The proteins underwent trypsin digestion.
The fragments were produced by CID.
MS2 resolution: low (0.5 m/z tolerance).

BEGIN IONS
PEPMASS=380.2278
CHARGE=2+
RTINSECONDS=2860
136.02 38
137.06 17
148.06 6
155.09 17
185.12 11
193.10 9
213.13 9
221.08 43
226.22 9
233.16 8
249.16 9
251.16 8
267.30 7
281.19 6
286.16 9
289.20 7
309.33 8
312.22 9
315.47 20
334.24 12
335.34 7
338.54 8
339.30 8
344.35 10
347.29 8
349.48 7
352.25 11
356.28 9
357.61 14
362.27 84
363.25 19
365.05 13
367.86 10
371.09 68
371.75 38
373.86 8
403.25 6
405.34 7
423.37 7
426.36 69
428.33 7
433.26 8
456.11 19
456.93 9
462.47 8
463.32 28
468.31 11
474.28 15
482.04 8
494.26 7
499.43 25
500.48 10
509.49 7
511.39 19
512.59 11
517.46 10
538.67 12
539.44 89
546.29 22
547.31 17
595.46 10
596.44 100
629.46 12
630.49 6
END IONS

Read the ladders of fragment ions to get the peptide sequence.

Taking the precursor at m/z 380.2278 with its charge of 2+, we get a neutral mass of 758.441 Da.

y series, C-terminal residue first, counted from water plus a proton (19.018):
y(n) 155.09: +136.07 = residues not identified by this step
y(n) 226.22: +71.13 = A
y(n) 339.30: +113.08 = L/I
y(n) 426.36: +87.06 = S
y(n) 539.44: +113.08 = L/I
y(n) 596.44: +57.00 = G
From: last y ion; to: whole peptide (MH+); difference: 163.01 = Y

b series (read from the N-terminus; start 1.007, a proton):
b2 221.08: +220.07 = a gap (could be G + Y, in either order)
b3 334.24: +113.16 = L/I

So far the sequence reads YGLSLA<gap 136.07>, with masses in place of the unread parts. L = Leu or Ile.

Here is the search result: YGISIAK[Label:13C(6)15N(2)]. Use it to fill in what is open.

- K[Label:13C(6)15N(2)]: calculated 136.109, observed 136.07
Peptide mass: 758.442 Da (calculated).

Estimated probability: 99%
Labelled peaks: 155.09 is y1+ | 226.22 is y2+ | 339.30 is y3+ | 426.36 is y4+ | 539.44 is y5+ | 596.44 is y6+ | 221.08 is b2+ | 334.24 is b3+ | 403.25 is b4-H2O+ | 193.10 is a2+ | 371.09 is precursor-H2O++